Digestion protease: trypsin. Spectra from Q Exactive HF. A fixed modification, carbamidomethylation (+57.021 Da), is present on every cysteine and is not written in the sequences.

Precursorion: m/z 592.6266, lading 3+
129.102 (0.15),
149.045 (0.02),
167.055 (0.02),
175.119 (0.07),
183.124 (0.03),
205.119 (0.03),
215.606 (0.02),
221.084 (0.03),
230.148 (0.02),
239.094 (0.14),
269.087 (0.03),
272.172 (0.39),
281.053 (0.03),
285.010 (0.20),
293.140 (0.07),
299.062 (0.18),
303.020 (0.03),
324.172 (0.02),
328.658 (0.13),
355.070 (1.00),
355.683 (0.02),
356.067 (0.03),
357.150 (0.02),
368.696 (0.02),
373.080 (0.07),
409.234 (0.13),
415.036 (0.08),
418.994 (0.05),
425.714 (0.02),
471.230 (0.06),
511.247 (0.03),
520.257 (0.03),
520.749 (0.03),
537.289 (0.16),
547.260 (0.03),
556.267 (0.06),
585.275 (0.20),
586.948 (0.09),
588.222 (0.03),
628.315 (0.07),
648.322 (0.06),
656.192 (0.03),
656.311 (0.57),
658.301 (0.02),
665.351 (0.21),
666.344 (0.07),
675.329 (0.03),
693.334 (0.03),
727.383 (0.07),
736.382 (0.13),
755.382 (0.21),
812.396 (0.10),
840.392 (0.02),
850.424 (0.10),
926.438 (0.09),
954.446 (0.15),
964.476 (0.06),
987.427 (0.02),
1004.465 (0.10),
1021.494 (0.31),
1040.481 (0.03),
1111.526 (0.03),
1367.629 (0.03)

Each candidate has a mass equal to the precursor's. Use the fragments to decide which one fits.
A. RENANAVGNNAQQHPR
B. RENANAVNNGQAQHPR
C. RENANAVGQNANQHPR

Answer: A (RENANAVGNNAQQHPR). b and y ions matched to peaks: 26 for A, 18 for B and 16 for C.

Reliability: 99%
Assigned peaks: 656.31 -> b6, 272.17 -> y2, 1021.49 -> y9, 665.35 -> y5, 755.38 -> b7, 585.28 -> b5, 537.29 -> y4, 736.38 -> y6, 409.23 -> y3, 328.66 -> b6^2, 812.40 -> b8, 850.42 -> y7, 1004.47 -> y9-NH3, 586.95 -> precursor-NH3^3, 926.44 -> b9, 628.32 -> a6, 727.38 -> a7, 293.14 -> b5^2, 175.12 -> y1, 648.32 -> y5-NH3, 964.48 -> y8, 471.23 -> b4, 556.27 -> b11^2, 1040.48 -> b10, 1367.63 -> b13, 520.75 -> b10^2, 547.26 -> b11-H2O^2, 1111.53 -> b11, 675.33 -> b13-H2O^2, 205.12 -> y3^2, 520.26 -> y4-NH3, 511.25 -> y9^2, 368.70 -> y6^2, 357.15 -> GNNA internal, 425.71 -> y7^2